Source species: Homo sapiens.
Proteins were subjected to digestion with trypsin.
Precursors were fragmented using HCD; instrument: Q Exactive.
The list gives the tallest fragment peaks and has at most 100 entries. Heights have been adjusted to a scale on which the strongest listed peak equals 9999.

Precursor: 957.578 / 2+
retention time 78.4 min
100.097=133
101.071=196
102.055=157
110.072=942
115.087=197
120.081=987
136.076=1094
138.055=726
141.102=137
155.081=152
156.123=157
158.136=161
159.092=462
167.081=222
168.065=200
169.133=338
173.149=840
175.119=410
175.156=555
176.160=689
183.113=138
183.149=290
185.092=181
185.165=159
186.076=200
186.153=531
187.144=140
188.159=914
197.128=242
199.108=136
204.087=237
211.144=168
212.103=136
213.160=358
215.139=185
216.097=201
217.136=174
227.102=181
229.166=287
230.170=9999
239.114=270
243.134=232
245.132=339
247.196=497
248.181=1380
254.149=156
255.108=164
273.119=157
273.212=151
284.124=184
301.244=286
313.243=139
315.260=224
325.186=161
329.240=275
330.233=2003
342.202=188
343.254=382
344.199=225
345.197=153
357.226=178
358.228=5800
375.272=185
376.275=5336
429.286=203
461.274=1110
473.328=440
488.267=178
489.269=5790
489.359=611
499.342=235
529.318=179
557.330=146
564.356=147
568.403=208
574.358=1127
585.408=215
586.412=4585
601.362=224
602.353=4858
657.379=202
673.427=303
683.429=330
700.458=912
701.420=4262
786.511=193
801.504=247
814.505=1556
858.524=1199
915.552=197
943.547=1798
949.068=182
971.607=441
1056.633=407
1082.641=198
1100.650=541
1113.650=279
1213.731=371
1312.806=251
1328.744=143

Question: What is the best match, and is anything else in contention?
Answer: [TMT6plex]-QMIVIELGTNPLK[TMT6plex] (0.99)

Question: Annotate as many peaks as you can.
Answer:
101.071	immonium Q
102.055	immonium E
183.149	internal PL-28
185.165	internal IV-28
211.144	internal PL
212.103	internal NP
213.160	internal IV
215.139	internal IE-28
216.097	internal TN
217.136	internal MI-28
230.170	cleaved tag
243.134	internal IE
245.132	internal MI
255.108	internal GTN-18
273.119	internal GTN
325.186	internal NPL
330.233	a1
342.202	internal VIE
344.199	internal MIV
358.228	b1
376.275	y1
461.274	a2
489.269	b2
489.359	y2
568.403	y3-18
574.358	a3
586.412	y3
602.353	b3
673.427	a4
683.429	y4-17
700.458	y4
701.420	b4
786.511	a5
801.504	y5
814.505	b5
858.524	y6
915.552	a6
943.547	b6
949.068	p-17(2+)
971.607	y7
1056.633	b7
1082.641	y8-18
1100.650	y8
1113.650	b8
1213.731	y9
1312.806	y10
1328.744	b10

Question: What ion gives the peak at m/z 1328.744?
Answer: m/z 1328.744 is assigned as b10, that is, the first 10 residues (QMIVIELGTN), charge 1+.